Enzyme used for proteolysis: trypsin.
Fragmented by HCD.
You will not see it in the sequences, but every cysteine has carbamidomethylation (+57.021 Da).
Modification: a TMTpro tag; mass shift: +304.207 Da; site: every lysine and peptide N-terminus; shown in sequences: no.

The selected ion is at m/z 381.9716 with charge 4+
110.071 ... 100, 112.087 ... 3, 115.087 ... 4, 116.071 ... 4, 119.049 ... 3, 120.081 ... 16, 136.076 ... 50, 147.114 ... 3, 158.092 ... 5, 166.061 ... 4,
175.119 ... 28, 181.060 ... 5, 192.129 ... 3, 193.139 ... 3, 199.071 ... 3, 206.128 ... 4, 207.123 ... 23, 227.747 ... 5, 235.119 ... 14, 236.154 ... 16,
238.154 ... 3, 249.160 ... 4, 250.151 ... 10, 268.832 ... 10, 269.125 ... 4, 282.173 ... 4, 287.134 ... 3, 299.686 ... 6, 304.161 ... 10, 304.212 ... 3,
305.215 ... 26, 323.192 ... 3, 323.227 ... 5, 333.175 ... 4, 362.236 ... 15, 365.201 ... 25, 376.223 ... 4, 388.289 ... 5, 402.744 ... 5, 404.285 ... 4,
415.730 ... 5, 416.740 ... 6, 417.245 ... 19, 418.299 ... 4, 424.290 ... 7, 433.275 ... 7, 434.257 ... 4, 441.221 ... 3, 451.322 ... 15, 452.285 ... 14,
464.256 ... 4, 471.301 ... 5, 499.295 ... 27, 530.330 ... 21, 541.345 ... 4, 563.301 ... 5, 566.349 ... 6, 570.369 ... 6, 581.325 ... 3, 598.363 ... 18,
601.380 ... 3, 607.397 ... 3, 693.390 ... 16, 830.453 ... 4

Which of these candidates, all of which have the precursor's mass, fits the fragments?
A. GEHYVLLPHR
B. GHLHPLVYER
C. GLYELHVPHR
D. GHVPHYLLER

D: GHVPHYLLER.

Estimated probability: 0.99
Matched peaks:
175.119 → y1
304.161 → y2
417.245 → y3
530.330 → y4
693.390 → y5
830.453 → y6
415.730 → y6²⁺
464.256 → y7²⁺
362.236 → b1
499.295 → b2
250.151 → b2²⁺
598.363 → b3
299.686 → b3²⁺
416.740 → b5²⁺
158.092 → y1-NH3
287.134 → y2-NH3
471.301 → a2
570.369 → a3
207.123 → PH-CO internal
235.119 → PH internal
110.071 → imm. H
112.087 → imm. R-NH3
136.076 → imm. Y
305.215 → whole tag